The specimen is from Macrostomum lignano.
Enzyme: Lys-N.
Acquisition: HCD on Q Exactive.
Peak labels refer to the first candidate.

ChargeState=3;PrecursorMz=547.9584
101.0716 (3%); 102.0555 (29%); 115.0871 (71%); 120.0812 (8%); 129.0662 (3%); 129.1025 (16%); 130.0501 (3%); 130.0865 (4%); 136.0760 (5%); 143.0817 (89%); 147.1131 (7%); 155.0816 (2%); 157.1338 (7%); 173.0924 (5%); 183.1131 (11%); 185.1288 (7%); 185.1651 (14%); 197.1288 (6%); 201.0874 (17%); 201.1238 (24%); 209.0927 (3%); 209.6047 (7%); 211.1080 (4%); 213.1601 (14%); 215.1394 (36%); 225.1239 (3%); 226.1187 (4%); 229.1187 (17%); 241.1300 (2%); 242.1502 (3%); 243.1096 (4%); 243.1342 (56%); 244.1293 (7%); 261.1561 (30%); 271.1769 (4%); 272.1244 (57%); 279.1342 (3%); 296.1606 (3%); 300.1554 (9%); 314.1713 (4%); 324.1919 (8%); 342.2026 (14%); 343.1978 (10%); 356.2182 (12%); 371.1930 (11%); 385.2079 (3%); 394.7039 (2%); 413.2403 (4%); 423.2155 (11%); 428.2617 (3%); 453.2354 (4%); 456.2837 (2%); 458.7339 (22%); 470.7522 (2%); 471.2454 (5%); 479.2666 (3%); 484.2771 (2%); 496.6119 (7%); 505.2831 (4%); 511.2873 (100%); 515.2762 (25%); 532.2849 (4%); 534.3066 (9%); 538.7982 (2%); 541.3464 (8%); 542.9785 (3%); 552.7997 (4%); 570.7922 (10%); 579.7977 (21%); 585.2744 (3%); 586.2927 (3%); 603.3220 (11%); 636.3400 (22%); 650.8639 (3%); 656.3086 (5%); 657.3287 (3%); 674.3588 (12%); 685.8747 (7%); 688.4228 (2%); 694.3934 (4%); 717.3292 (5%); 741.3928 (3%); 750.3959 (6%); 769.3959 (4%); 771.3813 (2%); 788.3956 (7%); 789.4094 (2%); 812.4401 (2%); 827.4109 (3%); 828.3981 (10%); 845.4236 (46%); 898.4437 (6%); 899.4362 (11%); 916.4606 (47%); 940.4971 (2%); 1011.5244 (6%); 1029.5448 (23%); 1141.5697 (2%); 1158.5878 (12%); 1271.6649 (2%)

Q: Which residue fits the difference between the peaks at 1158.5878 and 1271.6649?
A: They sit 113.0771 apart, and that matches leucine or isoleucine (L/I) (residue mass 113.0841).

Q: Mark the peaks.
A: 101.0716 is int AG-CO; 102.0555 is Imm-E; 115.0871 is a2; 129.0662 is int AG; 129.1025 is y1-H2O; 130.0865 is y1-NH3; 143.0817 is b2; 147.1131 is y1; 157.1338 is int LA-CO; 173.0924 is int AE-CO; 185.1288 is int LA; 185.1651 is int VL-CO; 201.0874 is int AE; 201.1238 is int EV-CO; 211.1080 is int EV-H2O; 213.1601 is int VL; 215.1394 is int LE-CO; 225.1239 is int LE-H2O; 229.1187 is int EV; 242.1502 is int LAG; 243.1096 is int AGN; 243.1342 is int LE; 244.1293 is a3; 261.1561 is y2; 272.1244 is b3; 296.1606 is int ELA-H2O; 300.1554 is int AEV; 314.1713 is int ELA; 324.1919 is int EVL-H2O; 342.2026 is int EVL; 343.1978 is a4; 356.2182 is int LEL; 371.1930 is b4; 394.7039 is y7++; 413.2403 is int AEVL; 423.2155 is y8++; 456.2837 is a5; 458.7339 is y9++; 471.2454 is int EVLE; 484.2771 is b5; 515.2762 is y10++; 532.2849 is y4; 570.7922 is y11-H2O++; 579.7977 is y11++; 586.2927 is y5-NH3; 603.3220 is y5; 636.3400 is y12++; 657.3287 is y6-NH3; 674.3588 is y6; 685.8747 is y13++; 741.3928 is y14-H2O++; 750.3959 is y14++; 771.3813 is y7-NH3; 788.3956 is y7; 827.4109 is y8-H2O; 828.3981 is y8-NH3; 845.4236 is y8; 898.4437 is y9-H2O; 899.4362 is y9-NH3; 916.4606 is y9; 1029.5448 is y10; 1141.5697 is y11-NH3; 1158.5878 is y11; 1271.6649 is y12

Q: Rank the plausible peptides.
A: AAEVLELAGNAARDNK
Confidence in the match: 99%